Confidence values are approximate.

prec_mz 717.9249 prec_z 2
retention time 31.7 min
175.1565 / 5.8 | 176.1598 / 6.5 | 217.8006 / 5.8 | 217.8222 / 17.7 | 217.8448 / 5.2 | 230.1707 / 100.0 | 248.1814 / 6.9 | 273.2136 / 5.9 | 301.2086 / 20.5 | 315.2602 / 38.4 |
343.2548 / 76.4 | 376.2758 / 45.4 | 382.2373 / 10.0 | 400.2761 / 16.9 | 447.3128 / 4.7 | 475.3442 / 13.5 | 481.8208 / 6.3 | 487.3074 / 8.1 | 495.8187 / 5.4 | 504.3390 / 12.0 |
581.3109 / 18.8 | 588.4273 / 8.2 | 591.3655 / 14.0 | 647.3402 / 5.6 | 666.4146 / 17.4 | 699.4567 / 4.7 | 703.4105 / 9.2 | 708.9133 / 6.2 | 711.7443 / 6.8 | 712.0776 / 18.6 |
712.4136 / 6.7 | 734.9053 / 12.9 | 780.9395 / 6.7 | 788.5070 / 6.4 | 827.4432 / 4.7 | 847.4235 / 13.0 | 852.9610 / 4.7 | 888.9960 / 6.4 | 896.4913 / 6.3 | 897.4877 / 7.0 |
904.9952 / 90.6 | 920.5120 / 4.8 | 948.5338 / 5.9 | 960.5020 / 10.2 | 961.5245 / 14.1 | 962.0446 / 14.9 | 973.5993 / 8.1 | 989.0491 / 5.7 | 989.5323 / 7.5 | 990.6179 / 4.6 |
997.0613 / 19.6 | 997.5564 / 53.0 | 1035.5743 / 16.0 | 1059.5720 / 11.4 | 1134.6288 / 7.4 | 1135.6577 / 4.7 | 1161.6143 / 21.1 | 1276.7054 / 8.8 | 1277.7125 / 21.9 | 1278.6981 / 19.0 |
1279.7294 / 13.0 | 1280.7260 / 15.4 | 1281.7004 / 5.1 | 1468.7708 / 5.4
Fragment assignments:
| m/z | ion |
|---|---|
| 376.2758 | y1 +K(+229.16) |
| 475.3442 | y2 +V |
| 588.4273 | y3 +I |
| 788.5070 | y5 +AE |
| 948.5338 | y6 +C(+57.02) |
| 1035.5743 | y7 +S |
| 1134.6288 | y8 +V |
| 301.2086 | b1 +(+229.16)-A |
| 400.2761 | b2 +V |
| 487.3074 | b3 +S |
| 647.3402 | b4 +C(+57.02) |
| 847.4235 | b6 +AE |
| 960.5020 | b7 +I |
| 1059.5720 | b8 +V |
| 699.4567 | y4-H2O |
| 273.2136 | a1 |
| 708.9133 | precursor-H2O++ |
| 230.1707 | intact tag |
Rank 1: (+229.16)-AVSC(+57.02)AEIVK(+229.16) (almost certain, 99%)
PTMs: a TMT 6/10/11-plex tag on the N-terminus, carbamidomethylation on C4 and a TMT 6/10/11-plex tag on K9
Chemical formula: C57[13C]8H113N13[15N]2O18S
Mass error: +2.4 ppm
Matched intensity: 31%
Bond coverage: 7 of 8
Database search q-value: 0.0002
Protein: Ribonuclease P protein subunit p25-like protein (Rpp25l, A6IIW5)
Taxon: Rattus norvegicus
Measured neutral mass: 1433.835 Da

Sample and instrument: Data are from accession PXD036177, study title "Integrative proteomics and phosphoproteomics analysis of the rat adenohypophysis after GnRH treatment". Sample organism: Rattus norvegicus. Sample details: material: adenohypophysis; multiplexed conditions: negative control and GnRH (gonadorelin) treated. Digestion protease: trypsin. Fragment spectra were generated by HCD and measured on Q Exactive HF.